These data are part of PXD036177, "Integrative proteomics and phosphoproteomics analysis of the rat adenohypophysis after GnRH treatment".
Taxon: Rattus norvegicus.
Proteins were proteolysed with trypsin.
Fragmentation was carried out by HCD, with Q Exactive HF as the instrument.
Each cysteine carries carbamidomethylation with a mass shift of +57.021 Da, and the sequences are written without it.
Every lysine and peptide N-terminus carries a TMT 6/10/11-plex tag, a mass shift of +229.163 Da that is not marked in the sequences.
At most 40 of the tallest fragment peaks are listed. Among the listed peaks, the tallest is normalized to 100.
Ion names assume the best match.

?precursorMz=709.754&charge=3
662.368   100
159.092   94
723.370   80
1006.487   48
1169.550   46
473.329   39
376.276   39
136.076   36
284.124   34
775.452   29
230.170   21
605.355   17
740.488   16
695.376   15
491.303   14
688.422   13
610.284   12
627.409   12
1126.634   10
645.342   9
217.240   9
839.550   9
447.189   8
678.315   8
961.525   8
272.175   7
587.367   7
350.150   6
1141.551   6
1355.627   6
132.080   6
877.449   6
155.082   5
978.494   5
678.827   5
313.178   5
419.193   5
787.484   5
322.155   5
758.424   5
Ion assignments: 230.170 is intact tag; 376.276 is y1; 473.329 is y2; 587.367 is y3; 627.409 is b4; 688.422 is y4; 740.488 is b5; 787.484 is y5; 839.550 is b6; 1126.634 is b9
Call: VGIQIVGDDLTVTNPK - 99%
Chemical formula: C89[13C]8H165N21[15N]2O29; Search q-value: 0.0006